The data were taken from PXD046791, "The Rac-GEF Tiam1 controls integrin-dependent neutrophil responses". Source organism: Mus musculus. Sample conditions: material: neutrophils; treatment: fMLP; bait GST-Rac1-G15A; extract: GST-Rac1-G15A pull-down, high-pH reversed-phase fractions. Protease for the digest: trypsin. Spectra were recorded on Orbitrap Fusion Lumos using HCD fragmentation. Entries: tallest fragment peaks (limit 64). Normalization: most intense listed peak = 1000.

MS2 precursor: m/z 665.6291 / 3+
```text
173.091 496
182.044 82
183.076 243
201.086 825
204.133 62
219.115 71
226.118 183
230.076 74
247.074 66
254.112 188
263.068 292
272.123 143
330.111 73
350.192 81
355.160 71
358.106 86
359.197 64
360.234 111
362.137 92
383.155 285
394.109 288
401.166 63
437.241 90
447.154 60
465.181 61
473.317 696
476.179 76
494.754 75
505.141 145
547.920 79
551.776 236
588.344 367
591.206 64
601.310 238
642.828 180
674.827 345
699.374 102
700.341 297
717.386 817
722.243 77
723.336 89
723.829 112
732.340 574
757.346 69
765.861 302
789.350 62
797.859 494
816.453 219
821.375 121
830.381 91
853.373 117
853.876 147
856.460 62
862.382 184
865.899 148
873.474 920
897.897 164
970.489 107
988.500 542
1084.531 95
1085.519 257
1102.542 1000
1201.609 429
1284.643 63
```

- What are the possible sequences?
  EAAQ[Deamidated]MDM[Oxidation]VNDGVEDLRGK (prob. 99%)

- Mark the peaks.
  {"173.091": "a2", "183.076": "b2-18", "201.086": "b2", "204.133": "y2", "230.076": "internal-ND", "247.074": "internal-MD", "254.112": "b3-18", "263.068": "internal-DM[Oxidation]", "272.123": "b3", "350.192": "y6-18^2", "359.197": "y6^2", "360.234": "y3", "362.137": "internal-DM[Oxidation]V", "383.155": "b4-18", "394.109": "internal-MDM[Oxidation]", "401.166": "b4", "437.241": "y8^2", "447.154": "internal-AQ[Deamidated]MD", "473.317": "y4", "476.179": "internal-DM[Oxidation]VN", "494.754": "y9^2", "551.776": "y10^2", "588.344": "y5", "601.310": "y11^2", "642.828": "y12-64^2", "674.827": "y12^2", "699.374": "y6-18", "700.341": "y13-64^2", "717.386": "y6", "723.336": "y13-18^2", "723.829": "y13-17^2", "732.340": "y13^2", "765.861": "y14-64^2", "789.350": "y14-17^2", "797.859": "y14^2", "816.453": "y7", "830.381": "y15-64^2", "853.373": "y15-18^2", "853.876": "y15-17^2", "862.382": "y15^2", "865.899": "y16-64^2", "873.474": "y8", "897.897": "y16^2", "970.489": "y9-18", "988.500": "y9", "1084.531": "y10-18", "1085.519": "y10-17", "1102.542": "y10", "1201.609": "y11", "1284.643": "y12-64"}

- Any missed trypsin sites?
  No cut occurred after R16, so the count is 1.

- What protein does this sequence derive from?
  Glutathione S-transferase P 1 (Gstp1, P19157), residues 86 to 103.